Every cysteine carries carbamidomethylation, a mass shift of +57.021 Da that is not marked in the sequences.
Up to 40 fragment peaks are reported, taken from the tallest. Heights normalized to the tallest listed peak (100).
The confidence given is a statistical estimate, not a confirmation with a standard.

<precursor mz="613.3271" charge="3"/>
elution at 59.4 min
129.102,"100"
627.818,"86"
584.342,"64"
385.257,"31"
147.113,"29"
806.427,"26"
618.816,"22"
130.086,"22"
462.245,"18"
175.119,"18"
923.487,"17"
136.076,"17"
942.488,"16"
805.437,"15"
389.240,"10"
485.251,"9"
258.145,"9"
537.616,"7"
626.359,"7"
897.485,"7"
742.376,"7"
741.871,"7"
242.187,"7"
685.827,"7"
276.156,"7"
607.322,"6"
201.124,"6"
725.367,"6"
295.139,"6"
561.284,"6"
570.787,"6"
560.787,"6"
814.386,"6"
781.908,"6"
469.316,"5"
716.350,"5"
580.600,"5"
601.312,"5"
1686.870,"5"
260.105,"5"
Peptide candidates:
  GGIKIDPSQHSVTELEK | high, 99%
Modified residues: none
Elemental formula: C79H132N22O28
Theoretical neutral mass: 1836.9581 Da
Precursor error: +0.7 ppm
Bonds covered: 10 of 16
Source protein: Glutamate dehydrogenase (NEMVEDRAFT_v1g243194, A7S6F3)
Species: Nematostella vectensis
Measured neutral mass: 1836.959 Da
Order taken from the database: G1-I3, P7-Q9, V12-E14
Marked peaks:
129.102,"100" <y1-H2O>
627.818,"86" <y11^2>
584.342,"64" <b6>
385.257,"31" <?>
147.113,"29" <y1>
806.427,"26" <?>
618.816,"22" <y11-H2O^2>
130.086,"22" <y1-NH3>
462.245,"18" <?>
175.119,"18" <?>
923.487,"17" <?>
136.076,"17" <?>
942.488,"16" <y8>
805.437,"15" <y7>
389.240,"10" <y3>
485.251,"9" <?>
258.145,"9" <y2-H2O>
537.616,"7" <y14^3>
626.359,"7" <?>
897.485,"7" <?>
742.376,"7" <y13^2+i>
741.871,"7" <y13^2>
242.187,"7" <IK internal>
685.827,"7" <?>
276.156,"7" <y2>
607.322,"6" <prec-H2O^3>
201.124,"6" <VT internal>
725.367,"6" <b14^2>
295.139,"6" <?>
561.284,"6" <b11^2+i>
570.787,"6" <y10-NH3^2>
560.787,"6" <b11^2>
814.386,"6" <?>
781.908,"6" <b15^2>
469.316,"5" <b5>
716.350,"5" <?>
580.600,"5" <?>
601.312,"5" <y5-H2O>
1686.870,"5" <?>
260.105,"5" <?>

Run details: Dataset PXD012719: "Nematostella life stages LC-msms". This one is from Nematostella vectensis. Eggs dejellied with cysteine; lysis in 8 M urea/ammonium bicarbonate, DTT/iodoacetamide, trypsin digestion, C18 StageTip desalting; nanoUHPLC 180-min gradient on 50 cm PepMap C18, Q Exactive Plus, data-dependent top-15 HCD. The proteins underwent trypsin digestion. These are HCD spectra.